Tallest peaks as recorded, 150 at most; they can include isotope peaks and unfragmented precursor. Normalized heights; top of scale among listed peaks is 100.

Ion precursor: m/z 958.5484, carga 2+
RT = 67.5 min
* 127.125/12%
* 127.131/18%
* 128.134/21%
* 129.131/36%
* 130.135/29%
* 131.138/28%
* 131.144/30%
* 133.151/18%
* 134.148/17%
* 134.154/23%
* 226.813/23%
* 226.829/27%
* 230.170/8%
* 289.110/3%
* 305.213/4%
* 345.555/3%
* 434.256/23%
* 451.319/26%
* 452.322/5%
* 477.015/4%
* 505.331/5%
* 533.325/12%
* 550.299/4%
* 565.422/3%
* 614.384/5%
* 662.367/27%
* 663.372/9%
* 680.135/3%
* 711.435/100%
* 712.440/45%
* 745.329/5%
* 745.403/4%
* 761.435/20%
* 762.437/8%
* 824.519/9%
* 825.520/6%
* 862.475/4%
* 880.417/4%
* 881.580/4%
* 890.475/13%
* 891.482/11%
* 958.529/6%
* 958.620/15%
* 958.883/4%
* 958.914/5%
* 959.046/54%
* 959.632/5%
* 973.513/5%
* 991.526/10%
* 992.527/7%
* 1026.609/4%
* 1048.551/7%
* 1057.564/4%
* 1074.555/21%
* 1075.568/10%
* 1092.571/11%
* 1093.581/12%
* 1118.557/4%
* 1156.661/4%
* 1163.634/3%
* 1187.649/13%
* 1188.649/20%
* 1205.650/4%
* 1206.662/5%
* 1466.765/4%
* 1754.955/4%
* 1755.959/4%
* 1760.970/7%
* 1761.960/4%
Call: [+304.2071]-EVEVETTIPYK[+304.2071] - secure
Modifications: a TMTpro tag on the N-terminus and a TMTpro tag on K11 | Chemical formula: C75[13C]14H144N14[15N]4O27 | Calculated monoisotopic mass: 1915.0799 Da | Mass error: +1.2 ppm | Intensity explained: 72% | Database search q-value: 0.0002 | Source protein: Purine nucleoside phosphorylase (B9G79_00440, A0A1Z3N3T5) | Organism: Bdellovibrio bacteriovorus | Measured neutral mass: 1915.082 Da
Annotation: tag reporter at 127.13, tag reporter at 127.13, tag reporter at 128.13, tag reporter at 129.13, tag reporter at 130.14, tag reporter at 131.14, tag reporter at 131.14, tag reporter at 133.15, tag reporter at 134.15, tag reporter at 134.15, tag ion at 305.21, b1 at 434.26, y1 at 451.32, y1 M+1 at 452.32, a2 at 505.33, b2 at 533.33, y2 at 614.38, b3 at 662.37, b3 M+1 at 663.37, y3 at 711.44, y3 M+1 at 712.44, b4 at 761.44, b4 M+1 at 762.44, y4 at 824.52, y4 M+1 at 825.52, b5 at 890.48, b5 M+1 at 891.48, b6-H2O at 973.51, b6 at 991.53, b6 M+1 at 992.53, y6 at 1026.61, b7-H2O at 1074.56, b7-H2O M+1 at 1075.57, b7 at 1092.57, b7 M+1 at 1093.58, b8-H2O at 1187.65, b8 at 1205.65, b8 M+1 at 1206.66

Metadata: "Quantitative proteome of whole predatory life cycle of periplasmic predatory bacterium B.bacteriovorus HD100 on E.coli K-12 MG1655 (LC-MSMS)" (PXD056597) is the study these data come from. Taxonomy: Bdellovibrio bacteriovorus HD100. Sample conditions: strain: HD100 and K-12 MG1655; material: cell pellet; genotype: wild type; medium: Ca/HEPES buffer. Proteolysis: trypsin. What were the spectra measured on? Orbitrap Fusion Lumos.